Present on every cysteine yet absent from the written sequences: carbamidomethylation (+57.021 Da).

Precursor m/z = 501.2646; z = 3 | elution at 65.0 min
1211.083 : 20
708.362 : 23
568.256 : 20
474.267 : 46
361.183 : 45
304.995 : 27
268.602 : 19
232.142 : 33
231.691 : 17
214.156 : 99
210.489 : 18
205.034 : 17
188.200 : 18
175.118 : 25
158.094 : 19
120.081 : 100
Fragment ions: y1 = 175.118 | y2 = 232.142 | y3 = 361.183 | y4 = 474.267 | y6 = 708.362 | y1-NH3 = 158.094 | F immonium = 120.081
Call: LGPHEFLSFIEGR
How sure: 90%
Competing matches: none in contention
Molecular formula: C70H104N18O19
Error: -0.4 ppm
Matched intensity: 53%
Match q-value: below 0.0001
Protein's organism: Mycobacterium tuberculosis
Observed mass: 1500.772 Da
Residues whose order the peaks leave open: L1-L7, S8-F9

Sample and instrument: The sample was taken from Mycobacterium tuberculosis. Experimental condition: material: cells; medium: Middlebrook 7H9 with OADC; extract: whole-cell lysate, in-gel trypsin digest. Enzyme used for proteolysis: trypsin. The peptides were measured on Q Exactive.